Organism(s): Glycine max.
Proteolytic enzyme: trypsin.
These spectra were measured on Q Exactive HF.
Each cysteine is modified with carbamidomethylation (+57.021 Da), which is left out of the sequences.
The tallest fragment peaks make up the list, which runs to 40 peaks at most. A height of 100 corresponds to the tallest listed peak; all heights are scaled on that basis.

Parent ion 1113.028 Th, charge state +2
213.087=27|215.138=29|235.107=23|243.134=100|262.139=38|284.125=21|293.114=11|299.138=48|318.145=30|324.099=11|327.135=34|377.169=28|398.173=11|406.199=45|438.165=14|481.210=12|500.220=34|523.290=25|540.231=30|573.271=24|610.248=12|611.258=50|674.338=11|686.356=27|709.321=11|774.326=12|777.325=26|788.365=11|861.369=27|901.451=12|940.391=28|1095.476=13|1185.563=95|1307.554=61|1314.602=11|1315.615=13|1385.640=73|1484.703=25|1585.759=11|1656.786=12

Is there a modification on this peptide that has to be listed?
Modifications to report: none.

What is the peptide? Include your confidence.
IEYYATVAEPLCEYNYVK
Estimated probability: 99%
Runners-up: -

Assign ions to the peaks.
215.138  a2
243.134  b2
398.173  internal YYA
406.199  b3
500.220  internal EPLC
523.290  y4
686.356  y5
777.325  internal PLCEYN
1185.563  y9
1314.602  y10
1315.615  y10+i
1385.640  y11
1484.703  y12
1585.759  y13
1656.786  y14

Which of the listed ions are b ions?
b2 and b3.

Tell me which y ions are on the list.
y4, y5, y9, y10, y11, y12, y13 and y14.

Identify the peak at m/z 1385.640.
Peak m/z 1385.640 -> y11: the last 11 residues (AEPLCEYNYVK), charge 1+.